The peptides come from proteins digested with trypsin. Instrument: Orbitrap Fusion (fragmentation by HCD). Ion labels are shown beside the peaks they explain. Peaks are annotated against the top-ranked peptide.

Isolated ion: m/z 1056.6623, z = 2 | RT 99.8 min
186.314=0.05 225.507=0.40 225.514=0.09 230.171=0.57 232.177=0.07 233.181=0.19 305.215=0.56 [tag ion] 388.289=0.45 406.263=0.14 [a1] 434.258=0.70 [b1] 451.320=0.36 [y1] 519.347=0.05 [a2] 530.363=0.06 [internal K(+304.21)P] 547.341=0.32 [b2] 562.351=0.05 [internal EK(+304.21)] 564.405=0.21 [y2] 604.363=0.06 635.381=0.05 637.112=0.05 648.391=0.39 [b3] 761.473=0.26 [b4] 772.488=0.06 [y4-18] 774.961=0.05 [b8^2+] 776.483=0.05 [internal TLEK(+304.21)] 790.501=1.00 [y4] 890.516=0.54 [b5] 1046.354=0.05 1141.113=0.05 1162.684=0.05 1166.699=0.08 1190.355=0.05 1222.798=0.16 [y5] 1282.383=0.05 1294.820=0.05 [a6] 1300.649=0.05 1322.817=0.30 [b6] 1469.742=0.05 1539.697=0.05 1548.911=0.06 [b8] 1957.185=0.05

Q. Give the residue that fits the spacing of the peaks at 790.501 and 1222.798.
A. Delta = 432.297; match: lysine (K) with a TMTpro tag (residue mass 432.302).

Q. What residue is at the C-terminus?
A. Lysine [K].

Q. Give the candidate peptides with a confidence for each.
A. (+304.21)-ELTLEK(+304.21)PELK(+304.21) [0.99]

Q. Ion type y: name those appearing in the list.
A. y1, y2, y4 and y5.

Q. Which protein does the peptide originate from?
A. Spectrin beta chain, non-erythrocytic 2 (Sptbn2, Q9QWN8), residues 1342 to 1351.

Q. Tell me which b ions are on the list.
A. b1, b2, b3, b4, b5, b6 and b8.